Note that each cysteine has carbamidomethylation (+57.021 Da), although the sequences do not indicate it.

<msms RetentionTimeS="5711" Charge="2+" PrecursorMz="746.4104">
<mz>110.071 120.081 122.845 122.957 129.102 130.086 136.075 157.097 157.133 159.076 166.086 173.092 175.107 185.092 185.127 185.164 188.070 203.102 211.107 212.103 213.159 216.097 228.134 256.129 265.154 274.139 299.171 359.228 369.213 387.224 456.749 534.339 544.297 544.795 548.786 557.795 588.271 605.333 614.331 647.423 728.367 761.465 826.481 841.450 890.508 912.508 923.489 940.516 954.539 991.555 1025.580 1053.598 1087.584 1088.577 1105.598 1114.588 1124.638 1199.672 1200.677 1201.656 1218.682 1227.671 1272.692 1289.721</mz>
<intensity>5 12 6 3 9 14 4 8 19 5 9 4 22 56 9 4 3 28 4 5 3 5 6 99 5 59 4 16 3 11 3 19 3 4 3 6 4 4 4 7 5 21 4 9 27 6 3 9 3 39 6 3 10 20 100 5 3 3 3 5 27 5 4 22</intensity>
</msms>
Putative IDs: {"TTAINTENIRLVF": 0.99}
PTMs: none; Elemental formula: C66H110N18O21; Theoretical neutral mass: 1490.8093 Da; Intensity explained: 85%; Backbone bonds with an ion: 11 of 12; Taxon: Homo sapiens; Stretches of unproven order: none
What each peak is:
mz,ion
120.081,imm F
157.133,internal AI-CO
166.086,y1
173.092,internal TA
175.107,a2
185.092,b2-H2O
185.127,internal AI
185.164,internal LV-CO
203.102,b2
213.159,internal LV
216.097,internal NT
228.134,internal IN
256.129,b3-H2O
265.154,y2
274.139,b3
299.171,internal AIN
359.228,a4
369.213,b4-H2O
387.224,b4
534.339,y4
544.297,y9-H2O²⁺
544.795,y9-NH3²⁺
548.786,b10-H2O²⁺
557.795,b10²⁺
605.333,b11-H2O²⁺
647.423,y5
761.465,y6
890.508,y7
991.555,y8
1087.584,y9-H2O
1088.577,y9-NH3
1105.598,y9
1114.588,b10
1199.672,a11
1200.677,y10-H2O
1201.656,y10-NH3
1218.682,y10
1227.671,b11
1272.692,y11-NH3
1289.721,y11

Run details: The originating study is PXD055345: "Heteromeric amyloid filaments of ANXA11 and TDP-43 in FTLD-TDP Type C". The sample is from Homo sapiens. Sample conditions: material: prefrontal cortex, sarkosyl-insoluble filament extract; clinical group: FTLD-TDP type C; extract: sarkosyl-insoluble, chymotrypsin digest; fraction: 1. Proteins were digested with chymotrypsin. Peptides were fragmented with HCD and the spectra were recorded on Q Exactive Plus.